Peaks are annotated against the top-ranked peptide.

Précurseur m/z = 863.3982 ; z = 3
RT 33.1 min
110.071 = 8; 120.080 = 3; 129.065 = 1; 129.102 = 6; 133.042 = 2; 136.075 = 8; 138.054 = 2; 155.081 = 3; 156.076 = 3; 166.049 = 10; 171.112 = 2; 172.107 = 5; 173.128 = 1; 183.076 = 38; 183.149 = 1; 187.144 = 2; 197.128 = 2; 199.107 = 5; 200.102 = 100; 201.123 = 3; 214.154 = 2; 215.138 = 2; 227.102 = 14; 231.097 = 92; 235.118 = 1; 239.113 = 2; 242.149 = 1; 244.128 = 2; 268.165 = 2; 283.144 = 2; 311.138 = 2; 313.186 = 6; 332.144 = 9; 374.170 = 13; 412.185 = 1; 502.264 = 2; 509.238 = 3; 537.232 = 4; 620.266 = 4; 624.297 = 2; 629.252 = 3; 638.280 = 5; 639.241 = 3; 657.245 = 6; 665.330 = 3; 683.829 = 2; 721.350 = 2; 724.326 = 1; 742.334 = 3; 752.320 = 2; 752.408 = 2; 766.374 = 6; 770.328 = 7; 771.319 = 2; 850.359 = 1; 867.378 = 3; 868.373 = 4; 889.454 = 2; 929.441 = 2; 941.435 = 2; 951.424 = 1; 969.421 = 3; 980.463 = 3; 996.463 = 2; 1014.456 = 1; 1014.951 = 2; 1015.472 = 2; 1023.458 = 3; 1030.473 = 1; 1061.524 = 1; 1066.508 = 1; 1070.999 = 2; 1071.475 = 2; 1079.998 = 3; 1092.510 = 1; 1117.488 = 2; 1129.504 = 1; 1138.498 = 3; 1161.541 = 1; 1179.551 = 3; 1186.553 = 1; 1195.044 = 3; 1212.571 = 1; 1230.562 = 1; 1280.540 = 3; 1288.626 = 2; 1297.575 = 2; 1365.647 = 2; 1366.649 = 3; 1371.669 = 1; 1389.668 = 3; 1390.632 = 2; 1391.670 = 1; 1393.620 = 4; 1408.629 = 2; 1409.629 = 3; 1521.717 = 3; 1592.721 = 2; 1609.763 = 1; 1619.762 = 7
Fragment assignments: 231.097 -> y2; 332.144 -> y3; 771.319 -> y6; 868.373 -> y7; 996.463 -> y8; 1409.629 -> y11; 1619.762 -> y13; 929.441 -> y15^2+; 1138.498 -> y19^2+; 1195.044 -> y20^2+; 200.102 -> b2; 313.186 -> b3; 969.421 -> b9; 1179.551 -> b11; 1592.721 -> b14; 850.359 -> y7-H2O; 1129.504 -> y19-H2O^2+; 183.076 -> b2-NH3; 951.424 -> b9-H2O; 1161.541 -> b11-H2O; 172.107 -> a2; 941.435 -> a9; 171.112 -> int. TP-CO; 173.128 -> int. IS-CO; 199.107 -> int. TP; 201.123 -> int. IS; 214.154 -> int. QI-CO; 227.102 -> int. PE; 235.118 -> int. HP; 239.113 -> int. TH; 242.149 -> int. QI; 283.144 -> int. FY-CO; 311.138 -> int. FY; 374.170 -> int. PEF; 412.185 -> int. FYT; 502.264 -> int. KPEF; 509.238 -> int. FYTP; 537.232 -> int. PEFY; 624.297 -> int. PISYY; 638.280 -> int. PEFYT; 110.071 -> H immonium; 120.080 -> F immonium; 136.075 -> Y immonium
Peptide matches:
1) AQISDDTTHPISYYKPEFYTPD (prob. 90%)
Formula: C118H166N26O40
Theoretical neutral mass: 2587.1755 Da
Precursor mass error: -1.0 ppm
Share of listed intensity explained: 72%
Measured neutral mass: 2587.173 Da
Residues whose order the peaks leave open: A1-Q2, S4-T7, T8-H9, P10-I11, S12-Y14, E17-Y19, P21-D22

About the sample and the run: Sample organism: Homo sapiens. Sample conditions: material: urine; clinical group: healthy; extract: protein fraction (ultrafiltration retentate, digested); fraction: fraction 6; method: LC-MS/MS, Q Exactive. Note that fragmentation was by HCD.